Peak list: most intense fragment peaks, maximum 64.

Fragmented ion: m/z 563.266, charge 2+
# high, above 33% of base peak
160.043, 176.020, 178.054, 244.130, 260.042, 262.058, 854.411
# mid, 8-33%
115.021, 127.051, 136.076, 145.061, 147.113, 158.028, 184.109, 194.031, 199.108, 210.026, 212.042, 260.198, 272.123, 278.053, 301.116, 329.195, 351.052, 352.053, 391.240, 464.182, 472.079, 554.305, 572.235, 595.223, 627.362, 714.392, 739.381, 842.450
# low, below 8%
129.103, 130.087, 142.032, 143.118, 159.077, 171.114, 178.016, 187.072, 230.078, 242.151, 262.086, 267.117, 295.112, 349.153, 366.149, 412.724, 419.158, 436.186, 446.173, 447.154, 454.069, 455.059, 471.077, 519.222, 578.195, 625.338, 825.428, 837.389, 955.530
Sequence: (+57.02)-DVDNAYMIK 65% / D(+57.02)VDNAYMIK 5%
Neutral mass: 1124.517 Da
Fragment matches, taking the likeliest candidate: a2 (244.13), y7 (854.41), int DNA (301.12), int DNAY (464.18), y1 (147.11), a1 (145.06), y3 (391.24), y6 (739.38), y2 (260.20), b2 (272.12), y4 (554.31), immonium Y (136.08), b5 (572.24), y1-H2O (129.10), int NAY (349.15), y7-NH3 (837.39), y1-NH3 (130.09), y5 (625.34), int AYM (366.15)

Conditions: Organism of origin: Mus musculus. Sample conditions: strain: EGFP-SSC cell line; material: spermatogonial stem cell lysate; treatment: H3K9me2 peptide bait; time: 48 h differentiation co-culture; extract: biotin-streptavidin peptide pull-down, on-bead digest. The enzyme used for digestion was trypsin. The instrument was Orbitrap Fusion Lumos. The peak lists were processed by MaxQuant, which moves fragments of known charge to their 1+ m/z.